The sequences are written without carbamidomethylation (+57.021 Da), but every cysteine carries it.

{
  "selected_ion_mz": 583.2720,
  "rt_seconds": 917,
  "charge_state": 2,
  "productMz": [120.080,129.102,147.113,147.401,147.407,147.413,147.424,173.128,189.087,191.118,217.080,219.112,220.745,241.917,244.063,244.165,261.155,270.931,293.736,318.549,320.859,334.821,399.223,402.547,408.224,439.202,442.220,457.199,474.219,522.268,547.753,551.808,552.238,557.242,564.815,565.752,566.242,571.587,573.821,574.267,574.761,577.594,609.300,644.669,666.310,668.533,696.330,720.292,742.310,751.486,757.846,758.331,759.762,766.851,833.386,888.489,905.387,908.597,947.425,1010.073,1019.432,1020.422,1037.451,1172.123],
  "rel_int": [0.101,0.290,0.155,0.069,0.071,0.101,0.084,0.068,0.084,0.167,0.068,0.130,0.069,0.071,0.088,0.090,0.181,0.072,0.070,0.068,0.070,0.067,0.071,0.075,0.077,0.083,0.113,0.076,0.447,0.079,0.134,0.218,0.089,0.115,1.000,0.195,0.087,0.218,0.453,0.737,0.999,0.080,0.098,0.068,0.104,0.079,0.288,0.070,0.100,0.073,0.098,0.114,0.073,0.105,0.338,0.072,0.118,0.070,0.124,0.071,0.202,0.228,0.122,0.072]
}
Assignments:
- y(1) +K, 147.113
- y(2) +N, 261.155
- y(3) +F, 408.224
- y(4) +N, 522.268
- y(5) +S, 609.300
- y(6) +S, 696.330
- y(7) +H, 833.386
- y(8) +N, 947.425
- y(8)++, 474.219
- y(9)++ +F, 547.753
- b(2) +AF, 219.112
- b(5) +NHS, 557.242
- b(7) +SN, 758.331
- b(8) +F, 905.387
- b(9) +N, 1019.432
- y(1)-H2O, 129.102
- a(2), 191.118
- precursor-H2O++, 574.267
- precursor-NH3++, 574.761
- immonium F, 120.080
Possible peptides: {"AFNHSSNFNK": 0.99}
Mods: none; Elemental formula: C51H72N16O16; Theoretical neutral mass: 1164.5312 Da; Error: -1.5 ppm; Share of listed intensity explained: 48%; Measured neutral mass: 1164.529 Da; Stretches of unproven order: none

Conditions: Recorded for this sample: run type: standard. The peptide ions were fragmented by HCD. Origin: chemical peptide synthesis.